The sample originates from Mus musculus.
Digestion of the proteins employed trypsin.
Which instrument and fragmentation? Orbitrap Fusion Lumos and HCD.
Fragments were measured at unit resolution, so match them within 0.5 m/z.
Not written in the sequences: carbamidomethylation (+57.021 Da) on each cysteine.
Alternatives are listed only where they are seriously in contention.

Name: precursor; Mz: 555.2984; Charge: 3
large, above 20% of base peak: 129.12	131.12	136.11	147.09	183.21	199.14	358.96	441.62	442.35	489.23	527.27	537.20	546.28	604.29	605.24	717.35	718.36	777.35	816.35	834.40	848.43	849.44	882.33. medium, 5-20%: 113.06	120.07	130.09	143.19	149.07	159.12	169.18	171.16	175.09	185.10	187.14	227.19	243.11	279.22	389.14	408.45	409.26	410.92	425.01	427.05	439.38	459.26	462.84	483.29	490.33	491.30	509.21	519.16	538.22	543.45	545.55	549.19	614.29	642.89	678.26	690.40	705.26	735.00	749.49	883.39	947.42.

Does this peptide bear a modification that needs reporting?
No modifications to list.

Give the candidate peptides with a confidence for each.
VADKISYAVLDWQR, probability 99%

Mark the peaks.
175.09 [y1] | 489.23 [y3] | 604.29 [y4] | 717.35 [y5] | 816.35 [y6] | 171.16 [b2] | 527.27 [b5] | 614.29 [b6] | 777.35 [b7] | 389.14 [b7^2] | 848.43 [b8] | 425.01 [b8^2] | 947.42 [b9] | 136.11 [imm(Y)] | 159.12 [imm(W)] | 490.33 [y3+i] | 605.24 [y4+i] | 718.36 [y5+i] | 849.44 [b8+i]